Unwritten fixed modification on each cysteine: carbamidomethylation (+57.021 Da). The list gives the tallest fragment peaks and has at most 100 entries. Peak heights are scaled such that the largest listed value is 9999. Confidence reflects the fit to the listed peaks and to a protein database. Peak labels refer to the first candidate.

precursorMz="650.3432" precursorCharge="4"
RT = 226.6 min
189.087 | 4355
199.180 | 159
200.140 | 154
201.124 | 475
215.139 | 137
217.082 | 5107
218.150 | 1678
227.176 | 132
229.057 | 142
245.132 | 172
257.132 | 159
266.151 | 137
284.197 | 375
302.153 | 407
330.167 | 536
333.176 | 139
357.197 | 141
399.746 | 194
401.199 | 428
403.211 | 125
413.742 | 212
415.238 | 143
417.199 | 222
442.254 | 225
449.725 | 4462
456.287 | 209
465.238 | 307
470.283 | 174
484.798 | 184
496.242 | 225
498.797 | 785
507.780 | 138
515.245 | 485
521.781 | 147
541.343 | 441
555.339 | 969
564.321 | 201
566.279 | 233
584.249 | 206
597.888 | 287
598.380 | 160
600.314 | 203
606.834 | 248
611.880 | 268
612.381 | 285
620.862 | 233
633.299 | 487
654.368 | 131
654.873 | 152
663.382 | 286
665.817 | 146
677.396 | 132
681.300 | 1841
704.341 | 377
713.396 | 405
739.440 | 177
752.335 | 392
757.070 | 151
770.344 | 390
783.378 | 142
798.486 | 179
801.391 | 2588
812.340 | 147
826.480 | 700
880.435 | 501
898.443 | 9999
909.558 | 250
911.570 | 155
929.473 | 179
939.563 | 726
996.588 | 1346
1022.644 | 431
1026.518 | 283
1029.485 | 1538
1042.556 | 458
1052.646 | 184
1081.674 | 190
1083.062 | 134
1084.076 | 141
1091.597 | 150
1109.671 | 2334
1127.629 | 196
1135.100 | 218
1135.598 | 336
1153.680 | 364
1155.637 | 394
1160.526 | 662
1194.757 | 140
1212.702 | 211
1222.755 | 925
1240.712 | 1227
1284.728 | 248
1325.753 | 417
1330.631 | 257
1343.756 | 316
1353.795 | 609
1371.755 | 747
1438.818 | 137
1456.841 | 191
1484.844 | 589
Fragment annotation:
mz,ion
218.15,y2 +AK
333.18,y3 +D
496.24,y4 +Y
633.30,y5 +H
704.34,y6 +A
801.39,y7 +P
401.20,y7(2+)
898.44,y8 +P
449.73,y8(2+)
1029.49,y9 +M
515.25,y9(2+)
1160.53,y10 +M
1330.63,y12 +GL
665.82,y12(2+)
1135.10,y21(2+)
757.07,y21(3+)
217.08,b2 +SE
330.17,b3 +I
417.20,b4 +S
929.47,b9
465.24,b9(2+)
1042.56,b10 +L
521.78,b10(2+)
1155.64,b11 +I
1325.75,b13 +LG
663.38,b13(2+)
1438.82,b14 +L
200.14,y2-H2O
201.12,y2-NH3
783.38,y7-H2O
880.44,y8-H2O
1083.06,y20-NH3(2+)
654.37,b13-H2O(2+)
189.09,a2
199.18,internal LI-CO
227.18,internal LI
245.13,internal LM
266.15,internal PPA
284.20,internal ILG
302.15,internal GLM
403.21,internal PPAH
415.24,internal LGLM
584.25,internal PAHYD
681.30,internal PPAHYD
654.87,b13-H2O(2+)+i
1135.60,y21(2+)+i
Proposed sequence: SEISGDLARLILGLMMPPAHYDAK
Conf.: 0.99
Modifications: none; Formula: C115H188N30O34S2; Calculated mass: 2597.3346 Da; Precursor error: +3.5 ppm; Backbone bonds with an ion: 17 of 23; Measured neutral mass: 2597.344 Da; Residues whose order the peaks leave open: S1-E2, G5-R9, A23-K24

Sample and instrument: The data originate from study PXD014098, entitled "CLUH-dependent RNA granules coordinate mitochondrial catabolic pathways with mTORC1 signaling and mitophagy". Source organism: Mus musculus. The study asks how the mRNA-binding protein CLUH organises mitochondrial metabolism in liver cells in response to nutrients. Label-free proteomics compared primary hepatocytes from liver-specific Cluh knockout mice and wild-type littermates, under basal glucose-rich medium and after 2 h of HBSS starvation. Recorded for this sample: material: primary hepatocytes; genotype: liver-specific Cluh knockout. Cleavage enzyme: trypsin. Fragmentation: HCD; instrument: Q Exactive.